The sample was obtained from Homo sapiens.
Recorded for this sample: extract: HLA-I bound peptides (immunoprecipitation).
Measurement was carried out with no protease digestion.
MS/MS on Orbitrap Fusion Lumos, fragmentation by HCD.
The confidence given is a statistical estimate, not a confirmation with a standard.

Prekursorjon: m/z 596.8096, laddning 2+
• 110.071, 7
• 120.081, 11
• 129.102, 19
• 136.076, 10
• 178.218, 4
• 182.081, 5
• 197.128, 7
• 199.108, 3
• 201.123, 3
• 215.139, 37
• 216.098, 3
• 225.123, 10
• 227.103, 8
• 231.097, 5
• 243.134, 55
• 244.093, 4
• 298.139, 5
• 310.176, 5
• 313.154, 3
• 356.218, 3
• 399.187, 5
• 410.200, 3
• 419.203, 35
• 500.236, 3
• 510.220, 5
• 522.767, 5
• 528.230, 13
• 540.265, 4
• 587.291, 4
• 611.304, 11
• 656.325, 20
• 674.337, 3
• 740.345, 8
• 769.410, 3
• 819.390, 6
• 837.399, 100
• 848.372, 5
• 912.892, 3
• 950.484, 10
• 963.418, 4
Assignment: ELIPEATEKY [confident, 99%]
Modifications: none; Bond coverage: 7 of 9; From protein: Liver carboxylesterase 1 (CES1, P23141); Residues: 394-403; Order not fixed by the main ion series: E1-L2, T7-E8
What each peak is: {"y7": 837.399, "b2": 243.134, "a2": 215.139, "y7^2": 419.203, "int. PEATEK": 656.325, "int. PEATE": 528.230, "y5": 611.304, "y8": 950.484, "b2-H2O": 225.123, "immonium Y": 136.076, "int. PE": 227.103, "y6": 740.345, "y7-H2O": 819.390, "y1": 182.081, "y2": 310.176, "int. TE": 231.097, "int. PEA": 298.139, "int. PEAT": 399.187, "y4": 540.265, "b3": 356.218, "int. PE-CO": 199.108, "y7-H2O^2": 410.200}